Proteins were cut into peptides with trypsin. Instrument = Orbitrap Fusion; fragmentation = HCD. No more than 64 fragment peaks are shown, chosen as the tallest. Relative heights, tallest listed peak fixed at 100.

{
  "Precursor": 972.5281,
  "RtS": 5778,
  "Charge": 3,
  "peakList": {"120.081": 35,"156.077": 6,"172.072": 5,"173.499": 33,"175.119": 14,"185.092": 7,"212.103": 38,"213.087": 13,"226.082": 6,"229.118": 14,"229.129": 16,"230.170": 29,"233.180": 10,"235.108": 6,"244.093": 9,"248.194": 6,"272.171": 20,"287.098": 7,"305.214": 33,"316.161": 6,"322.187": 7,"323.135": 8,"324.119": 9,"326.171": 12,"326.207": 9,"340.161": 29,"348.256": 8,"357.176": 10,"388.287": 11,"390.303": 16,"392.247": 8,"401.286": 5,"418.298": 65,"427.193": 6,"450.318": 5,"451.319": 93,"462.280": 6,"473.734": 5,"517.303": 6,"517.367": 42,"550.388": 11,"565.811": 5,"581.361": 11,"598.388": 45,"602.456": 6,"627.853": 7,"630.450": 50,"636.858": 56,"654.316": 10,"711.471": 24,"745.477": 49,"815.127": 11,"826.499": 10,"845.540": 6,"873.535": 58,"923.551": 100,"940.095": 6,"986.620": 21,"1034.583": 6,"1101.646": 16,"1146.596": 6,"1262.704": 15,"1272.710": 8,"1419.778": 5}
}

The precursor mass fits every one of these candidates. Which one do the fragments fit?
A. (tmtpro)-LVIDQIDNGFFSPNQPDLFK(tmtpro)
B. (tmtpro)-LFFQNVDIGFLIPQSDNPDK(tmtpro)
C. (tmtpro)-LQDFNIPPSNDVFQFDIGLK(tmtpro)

Option A. Series b and y, matched ions: 16 for A, 2 for B and 2 for C.

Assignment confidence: 99%
Assignments: 120.08 imm F | 172.07 int NG | 185.09 int SP | 212.10 int PN | 213.09 int PD | 229.12 int ID | 235.11 int FS | 244.09 int DQ | 287.10 int DNG | 305.21 intact tag | 326.17 int PDL | 340.16 int PNQ | 357.18 int IDQ | 390.30 a1 | 418.30 b1 | 427.19 int SPNQ | 451.32 y1 | 462.28 y5^2+ | 517.30 y6-H2O^2+ | 517.37 b2 | 581.36 y2-NH3 | 598.39 y2 | 602.46 a3 | 630.45 b3 | 711.47 y3 | 745.48 b4 | 826.50 y4 | 845.54 a5 | 873.54 b5 | 923.55 y5 | 986.62 b6 | 1034.58 y6-NH3 | 1101.65 b7 | 1262.70 y8 | 1272.71 b9 | 1419.78 b10